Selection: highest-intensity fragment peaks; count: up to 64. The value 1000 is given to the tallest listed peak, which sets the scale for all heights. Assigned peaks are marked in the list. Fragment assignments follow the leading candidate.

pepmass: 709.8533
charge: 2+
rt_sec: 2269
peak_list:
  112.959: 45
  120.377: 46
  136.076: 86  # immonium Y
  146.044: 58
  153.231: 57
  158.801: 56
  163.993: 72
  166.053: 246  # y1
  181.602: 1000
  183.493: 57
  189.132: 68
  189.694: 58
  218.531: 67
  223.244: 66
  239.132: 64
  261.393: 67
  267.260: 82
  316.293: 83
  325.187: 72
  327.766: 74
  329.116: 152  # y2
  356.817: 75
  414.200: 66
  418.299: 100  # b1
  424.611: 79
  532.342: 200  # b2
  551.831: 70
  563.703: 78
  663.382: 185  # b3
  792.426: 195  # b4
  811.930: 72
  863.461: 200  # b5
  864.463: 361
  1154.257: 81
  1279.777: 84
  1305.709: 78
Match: (tmtpro)-LNMEAINYM(ox) - secure
Calculated monoisotopic mass: 1417.6906 Da
Error: +1.0 ppm
Share of listed intensity explained: 30%
Bond coverage: 7 of 8
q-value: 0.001
Protein match: Galectin-1 (Lgals1, P16045)
Position in protein: 113-121
Protein's organism: Mus musculus
Precursor neutral mass: 1417.692 Da
Cleavage: one end was not made by the enzyme
Order not fixed by the main ion series: I6-N7

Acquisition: The sample was prepared from Mus musculus. Experimental condition: multiplex: pooled TMTpro-16plex channels of mixed experimental conditions. enzyme=trypsin. Instrument: Orbitrap Eclipse; fragmentation: HCD.